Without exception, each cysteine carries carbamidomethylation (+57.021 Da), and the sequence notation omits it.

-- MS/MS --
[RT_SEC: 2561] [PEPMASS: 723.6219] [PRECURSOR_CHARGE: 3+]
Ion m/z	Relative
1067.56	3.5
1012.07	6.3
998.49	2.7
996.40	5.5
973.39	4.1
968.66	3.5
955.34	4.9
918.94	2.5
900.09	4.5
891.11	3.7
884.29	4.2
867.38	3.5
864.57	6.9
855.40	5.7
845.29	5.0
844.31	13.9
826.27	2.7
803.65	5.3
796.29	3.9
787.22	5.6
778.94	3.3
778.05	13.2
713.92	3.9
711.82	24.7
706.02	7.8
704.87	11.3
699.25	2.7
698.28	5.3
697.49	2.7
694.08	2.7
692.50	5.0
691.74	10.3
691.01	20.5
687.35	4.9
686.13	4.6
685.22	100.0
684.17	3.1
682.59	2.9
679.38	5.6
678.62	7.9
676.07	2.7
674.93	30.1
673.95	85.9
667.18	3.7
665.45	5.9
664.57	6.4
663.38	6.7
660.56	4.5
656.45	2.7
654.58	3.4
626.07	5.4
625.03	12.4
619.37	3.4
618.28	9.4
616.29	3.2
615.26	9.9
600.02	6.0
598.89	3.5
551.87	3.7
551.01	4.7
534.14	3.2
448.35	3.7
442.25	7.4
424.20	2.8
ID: GPSEAPQEAEAEEGATS[Phospho]DGEK 95%; alternatively GPSEAPQEAEAEEGAT[Phospho]SDGEK 5%
Modifications: phosphorylation on S17
Monoisotopic mass: 2167.8430 Da
Mass error: +0.4 ppm
Explained intensity: 22%
Cleavages seen: 10 of 20
Protein: A-kinase anchor protein 12 (Akap12, Q9WTQ5)
Location: 568-588
Precursor neutral mass: 2167.844 Da
Order taken from the database: G1-A5, P6-E8, A15-T16, D18-K21
Ion assignments for the first candidate: b5+ 442.25 | y4+ 448.35 | y5+ 615.26 | y5+ isotope 616.29 | y6-H3PO4+ 618.28 | y6-H3PO4+ isotope 619.37 | precursor-H3PO4+++ 691.01 | b14++ 691.74 | b16++ 778.05 | y7+ 787.22 | b8+ 796.29 | y8+ 844.31 | y8+ isotope 845.29 | b9+ 867.38 | y9+ 973.39 | b10+ 996.40 | b11+ 1067.56

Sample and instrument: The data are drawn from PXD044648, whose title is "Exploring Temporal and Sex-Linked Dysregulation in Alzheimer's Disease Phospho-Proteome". The sample was prepared from Mus musculus. Conditions of this sample: material: hippocampus; time: 9 months of age; extract: TiO2-enriched phosphopeptides. The sample was digested using trypsin. Setup: LTQ Orbitrap Elite, CID. The fragment scans are low resolution (about ±0.5 m/z).